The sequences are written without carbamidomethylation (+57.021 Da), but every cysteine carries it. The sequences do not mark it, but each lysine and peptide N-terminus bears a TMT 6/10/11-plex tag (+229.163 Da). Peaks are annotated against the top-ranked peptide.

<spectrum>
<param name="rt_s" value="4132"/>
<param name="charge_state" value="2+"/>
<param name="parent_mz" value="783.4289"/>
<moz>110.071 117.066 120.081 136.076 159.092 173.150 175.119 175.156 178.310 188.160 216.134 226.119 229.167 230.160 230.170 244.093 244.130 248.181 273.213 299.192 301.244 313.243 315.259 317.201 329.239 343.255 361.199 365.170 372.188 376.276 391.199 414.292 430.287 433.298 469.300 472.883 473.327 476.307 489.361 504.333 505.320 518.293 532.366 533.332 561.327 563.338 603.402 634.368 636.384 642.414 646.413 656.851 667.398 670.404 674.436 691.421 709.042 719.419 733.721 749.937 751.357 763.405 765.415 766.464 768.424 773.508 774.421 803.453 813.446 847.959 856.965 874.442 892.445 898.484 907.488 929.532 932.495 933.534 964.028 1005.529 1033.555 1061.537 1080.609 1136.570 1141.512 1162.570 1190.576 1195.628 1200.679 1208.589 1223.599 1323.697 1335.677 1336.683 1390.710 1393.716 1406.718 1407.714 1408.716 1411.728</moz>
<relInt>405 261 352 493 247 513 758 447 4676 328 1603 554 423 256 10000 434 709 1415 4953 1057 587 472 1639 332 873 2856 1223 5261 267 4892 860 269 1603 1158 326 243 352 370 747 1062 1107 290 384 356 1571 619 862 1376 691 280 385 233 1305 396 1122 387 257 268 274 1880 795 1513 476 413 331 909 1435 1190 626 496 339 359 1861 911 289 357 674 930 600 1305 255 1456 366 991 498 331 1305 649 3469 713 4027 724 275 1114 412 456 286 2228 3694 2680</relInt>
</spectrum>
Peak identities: 230.17 = cleaved tag, 315.26 = a1, 343.26 = b1, 376.28 = y1, 430.29 = b2, 505.32 = y2, 533.33 = a3, 561.33 = b3, 763.41 = y4, 774.42 = p-H2O(2+), 803.45 = b5, 874.44 = y5-H2O, 892.45 = y5, 932.50 = b6, 1005.53 = y6, 1061.54 = b7, 1136.57 = y7, 1190.58 = b8, 1223.60 = y8
Putative peptide: ISMLEEEEK
Match probability: 99%
Modifications: only the fixed ones
Elemental formula: C62[13C]8H118N12[15N]2O23S
Error: +0.5 ppm
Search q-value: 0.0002
Measured neutral mass: 1564.843 Da

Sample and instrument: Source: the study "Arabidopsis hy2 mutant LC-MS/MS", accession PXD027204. Source species: Arabidopsis thaliana. Sample conditions: strain: Col-4; material: seedlings; genotype: wild type; medium: half-strength Murashige and Skoog, 1% sucrose, agar; fraction: 5. Digestion enzyme: trypsin. Instrument: Orbitrap Fusion Lumos, HCD.